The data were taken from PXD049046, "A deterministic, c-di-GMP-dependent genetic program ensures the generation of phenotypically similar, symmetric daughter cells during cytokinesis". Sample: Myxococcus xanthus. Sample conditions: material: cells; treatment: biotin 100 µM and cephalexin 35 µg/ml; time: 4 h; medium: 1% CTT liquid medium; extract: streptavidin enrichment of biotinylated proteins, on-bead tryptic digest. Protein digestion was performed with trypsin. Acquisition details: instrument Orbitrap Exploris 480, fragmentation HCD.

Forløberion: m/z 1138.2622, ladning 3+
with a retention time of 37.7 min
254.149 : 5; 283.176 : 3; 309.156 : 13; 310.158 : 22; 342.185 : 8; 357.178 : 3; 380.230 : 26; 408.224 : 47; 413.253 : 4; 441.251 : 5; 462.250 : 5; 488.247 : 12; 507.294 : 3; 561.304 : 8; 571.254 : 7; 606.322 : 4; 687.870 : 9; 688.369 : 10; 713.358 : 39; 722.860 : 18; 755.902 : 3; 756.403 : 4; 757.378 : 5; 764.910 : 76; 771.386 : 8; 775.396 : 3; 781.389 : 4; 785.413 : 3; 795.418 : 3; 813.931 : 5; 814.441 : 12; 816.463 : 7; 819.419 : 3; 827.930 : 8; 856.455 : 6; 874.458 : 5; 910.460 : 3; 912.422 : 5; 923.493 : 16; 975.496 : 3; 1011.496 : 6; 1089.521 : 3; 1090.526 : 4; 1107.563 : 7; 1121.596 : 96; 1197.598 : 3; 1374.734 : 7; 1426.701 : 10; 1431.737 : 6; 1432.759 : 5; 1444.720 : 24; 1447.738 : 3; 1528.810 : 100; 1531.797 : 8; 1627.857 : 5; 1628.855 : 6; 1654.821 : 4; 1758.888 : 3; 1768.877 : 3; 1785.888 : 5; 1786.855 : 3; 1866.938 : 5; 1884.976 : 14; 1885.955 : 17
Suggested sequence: LLEGGFASVTDK[+226.0776]PLMVPGPGVPTPIPQPSER
Estimated probability: 90%
Mods: biotinylation on K12
Elemental formula: C154H246N38O45S2
Monoisotopic mass: 3411.7571 Da
Error: +2.3 ppm
Explained intensity: 82%
Species: Myxococcus xanthus
Peak assignments: int(VPG) = 254.15, int(PGPG) = 309.16, int(PLM) = 342.19, y6++ = 357.18, int(PGPGV) = 408.22, int(PLMV) = 441.25, y8++ = 462.25, y4+ = 488.25, y10++ = 561.30, int(TDK[+226.0776]) = 571.25, y13++ = 687.87, b7+ = 688.37, y6+ = 713.36, b12++ = 722.86, y15-H2O++ = 755.90, y15-NH3++ = 756.40, b8-H2O+ = 757.38, y15++ = 764.91, b13++ = 771.39, b8+ = 775.40, y16++ = 814.44, b14-NH3++ = 819.42, b14++ = 827.93, b9-H2O+ = 856.46, b9+ = 874.46, y8+ = 923.49, b10+ = 975.50, b18-NH3++ = 1011.50, b11+ = 1090.53, y10+ = 1121.60, y13+ = 1374.73, b12-H2O+ = 1426.70, y14+ = 1431.74, b12+ = 1444.72, y15+ = 1528.81, y16+ = 1627.86, y16+ iso1 = 1628.86, b14+ = 1654.82, y17+ = 1758.89, b15-NH3+ = 1768.88, b15+ = 1785.89, b16-H2O+ = 1866.94, b16+ = 1884.98